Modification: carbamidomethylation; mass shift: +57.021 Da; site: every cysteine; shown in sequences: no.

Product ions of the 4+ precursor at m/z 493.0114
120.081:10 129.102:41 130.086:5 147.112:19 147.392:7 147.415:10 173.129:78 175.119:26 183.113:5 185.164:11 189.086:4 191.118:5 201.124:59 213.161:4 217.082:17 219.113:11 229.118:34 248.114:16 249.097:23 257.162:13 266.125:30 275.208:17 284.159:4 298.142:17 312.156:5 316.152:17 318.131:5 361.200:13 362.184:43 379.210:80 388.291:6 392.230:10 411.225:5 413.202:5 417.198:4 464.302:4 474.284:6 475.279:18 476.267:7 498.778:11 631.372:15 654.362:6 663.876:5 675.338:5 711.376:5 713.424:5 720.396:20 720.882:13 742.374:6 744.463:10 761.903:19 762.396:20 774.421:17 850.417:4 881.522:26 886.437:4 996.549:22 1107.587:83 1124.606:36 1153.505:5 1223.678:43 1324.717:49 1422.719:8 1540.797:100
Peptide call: VESITDTVQDHLNEIKK (firm, 99%)
Chemical formula: C84H141N23O31 | Error: +0.1 ppm | Explained intensity: 57% | Bond coverage: 13 of 16 | From protein: phenylalanine--tRNA ligase (LOC113496381, A0A7E5VSX5) | Protein positions: 124-140 | Taxon: Trichoplusia ni
Peak assignments: y1-H2O (129.102) | y1-NH3 (130.086) | y1 (147.112) | int. ES-CO (189.086) | a2 (201.124) | int. ES (217.082) | b2 (229.118) | y2 (275.208) | b3-H2O (298.142) | b3 (316.152) | int. TDT (318.131) | y3 (388.291) | b4-H2O (411.225) | int. SITD (417.198) | y8++ (498.778) | y5 (631.372) | y12-H2O++ (711.376) | y6 (744.463) | y13-H2O++ (761.903) | y13-NH3++ (762.396) | y7 (881.522) | y8 (996.549) | y9-NH3 (1107.587) | y9 (1124.606) | y10 (1223.678) | y11 (1324.717) | y12-NH3 (1422.719) | y13 (1540.797)

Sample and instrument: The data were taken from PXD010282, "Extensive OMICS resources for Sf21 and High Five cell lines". Species listed for the study: Spodoptera frugiperda and Trichoplusia ni. Conditions of this sample: strain: High Five; material: cells; extract: tryptic peptides, high pH reversed-phase prefractionated; method: MaxQuant Andromeda peak list, HCD FTMS. The enzyme used for digestion was trypsin. Processing: isotope clusters collapsed and converted to charge 1; other peaks left as measured.